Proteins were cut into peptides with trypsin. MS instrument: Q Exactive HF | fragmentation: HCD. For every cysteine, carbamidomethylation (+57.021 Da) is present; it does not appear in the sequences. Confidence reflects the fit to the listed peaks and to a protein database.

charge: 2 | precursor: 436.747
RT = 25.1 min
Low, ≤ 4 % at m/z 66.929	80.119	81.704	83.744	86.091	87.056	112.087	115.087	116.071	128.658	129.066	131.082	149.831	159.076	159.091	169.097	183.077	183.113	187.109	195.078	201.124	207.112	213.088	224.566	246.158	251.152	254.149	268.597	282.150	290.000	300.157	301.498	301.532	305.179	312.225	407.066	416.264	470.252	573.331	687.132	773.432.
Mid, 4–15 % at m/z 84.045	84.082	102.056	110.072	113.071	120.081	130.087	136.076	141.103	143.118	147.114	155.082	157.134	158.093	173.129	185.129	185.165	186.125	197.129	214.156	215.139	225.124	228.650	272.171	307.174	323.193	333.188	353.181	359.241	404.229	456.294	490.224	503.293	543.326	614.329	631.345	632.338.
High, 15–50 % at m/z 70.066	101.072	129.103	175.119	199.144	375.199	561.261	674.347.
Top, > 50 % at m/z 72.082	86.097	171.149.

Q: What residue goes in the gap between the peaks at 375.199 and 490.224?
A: Gap: 115.025 | Match: aspartate (D) | Residue mass: 115.027

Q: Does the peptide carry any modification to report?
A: No, none.

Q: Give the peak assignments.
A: y1+ = 175.119; y3+ = 375.199; y4+ = 490.224; y5+ = 561.261; y6+ = 674.347; b2+ = 199.144; b3+ = 312.225; y1-NH3+ = 158.093; a2+ = 171.149; internal-LA-CO = 157.134; internal-LA = 185.129; internal-LAD = 300.157; immonium V = 72.082; immonium E-H2O = 84.045; immonium L/I = 86.097; immonium E = 102.056; immonium R-NH3 = 112.087

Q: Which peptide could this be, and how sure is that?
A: VVLADAER (confidence 0.95)

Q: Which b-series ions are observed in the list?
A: b2 and b3.